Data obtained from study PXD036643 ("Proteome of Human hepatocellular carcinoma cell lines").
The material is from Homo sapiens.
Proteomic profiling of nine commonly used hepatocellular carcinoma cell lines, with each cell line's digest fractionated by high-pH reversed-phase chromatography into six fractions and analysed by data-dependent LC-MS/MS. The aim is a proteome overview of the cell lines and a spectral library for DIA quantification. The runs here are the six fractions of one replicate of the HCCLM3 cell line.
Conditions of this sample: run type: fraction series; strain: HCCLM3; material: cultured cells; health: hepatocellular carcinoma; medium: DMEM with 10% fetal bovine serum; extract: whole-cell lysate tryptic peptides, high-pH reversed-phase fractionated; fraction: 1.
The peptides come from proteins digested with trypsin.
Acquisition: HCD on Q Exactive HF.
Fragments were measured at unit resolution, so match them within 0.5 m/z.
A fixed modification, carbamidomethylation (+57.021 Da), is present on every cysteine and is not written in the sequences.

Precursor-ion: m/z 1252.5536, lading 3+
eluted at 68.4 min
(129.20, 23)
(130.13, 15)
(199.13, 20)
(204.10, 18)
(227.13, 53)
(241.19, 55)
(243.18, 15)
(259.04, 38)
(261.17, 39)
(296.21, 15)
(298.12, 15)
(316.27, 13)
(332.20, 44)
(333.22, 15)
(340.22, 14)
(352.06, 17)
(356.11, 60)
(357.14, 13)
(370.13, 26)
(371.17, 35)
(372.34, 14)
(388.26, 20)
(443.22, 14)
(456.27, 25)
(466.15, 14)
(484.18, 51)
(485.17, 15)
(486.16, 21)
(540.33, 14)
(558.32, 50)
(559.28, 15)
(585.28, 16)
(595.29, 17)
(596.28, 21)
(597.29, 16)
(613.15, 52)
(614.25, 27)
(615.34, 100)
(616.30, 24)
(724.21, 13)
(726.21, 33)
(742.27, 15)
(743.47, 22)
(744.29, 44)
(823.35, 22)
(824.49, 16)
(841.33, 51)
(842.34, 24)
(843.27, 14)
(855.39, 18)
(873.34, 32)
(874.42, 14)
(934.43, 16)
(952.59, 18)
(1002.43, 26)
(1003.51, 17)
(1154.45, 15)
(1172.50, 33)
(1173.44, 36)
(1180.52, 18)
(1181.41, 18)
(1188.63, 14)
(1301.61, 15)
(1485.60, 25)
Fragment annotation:
204.10: y2
261.17: y3
332.20: y4
558.32: y6
615.34: y7
744.29: y8
873.34: y9
1002.43: y10
1172.50: y12
1301.61: y13
1485.60: y15
743.47: y15^2
227.13: b2
340.22: b3
823.35: b7
1180.52: b10
129.20: y1-18
243.18: y3-18
443.22: y5-18
540.33: y6-18
855.39: y9-18
1154.45: y12-18
934.43: b8-18
199.13: a2
559.28: y6 isotope
616.30: y7 isotope
874.42: y9 isotope
1003.51: y10 isotope
Assignment: EPIPEEQELDFQGLEEEEEPSEGLEEEGPEAGGK
Chance of being right: 90%
Competing matches: none
PTMs: none
Calculated mass: 3754.6381 Da
Error: +0.2 ppm
Explained intensity: 46%
Protein: GRB10-interacting GYF protein 1 (GIGYF1, O75420)
Position in protein: 321-354